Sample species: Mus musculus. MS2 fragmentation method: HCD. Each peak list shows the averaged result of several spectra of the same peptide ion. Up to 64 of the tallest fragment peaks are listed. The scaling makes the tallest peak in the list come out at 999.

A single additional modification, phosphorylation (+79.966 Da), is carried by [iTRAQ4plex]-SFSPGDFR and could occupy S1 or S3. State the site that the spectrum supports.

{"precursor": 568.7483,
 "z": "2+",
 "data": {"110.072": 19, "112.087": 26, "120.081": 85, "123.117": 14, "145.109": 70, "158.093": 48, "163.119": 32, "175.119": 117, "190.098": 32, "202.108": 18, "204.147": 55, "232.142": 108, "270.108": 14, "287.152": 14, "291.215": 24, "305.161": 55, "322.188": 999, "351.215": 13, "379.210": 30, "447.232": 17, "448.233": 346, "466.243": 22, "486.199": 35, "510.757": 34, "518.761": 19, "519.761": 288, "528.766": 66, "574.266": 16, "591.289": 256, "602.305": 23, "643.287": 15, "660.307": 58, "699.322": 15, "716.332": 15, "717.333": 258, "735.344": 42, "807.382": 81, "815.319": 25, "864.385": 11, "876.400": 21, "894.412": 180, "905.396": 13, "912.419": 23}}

When tested against b1 at 232.142 and b2 at 379.210, the placement at S3 holds and the placement at S1 does not. The peptide is [iTRAQ4plex]-SFS[Phospho]PGDFR; the site is S3.

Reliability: near certain, 99%
Peak identities:
y1	175.119
y2	322.188
y5	591.289
b1	232.142
b2	379.210
y1-NH3	158.093
y2-NH3	305.161
y5-NH3	574.266
y6-H3PO4	660.307
y7-H3PO4	807.382
b3-H3PO4	448.233
b5-H3PO4	602.305
b6-H3PO4	717.333
a1	204.147
a2	351.215
prec-H3PO4^2+	519.761
int. PGD	270.108
immonium R-NH3	112.087
immonium F	120.081
intact tag	145.109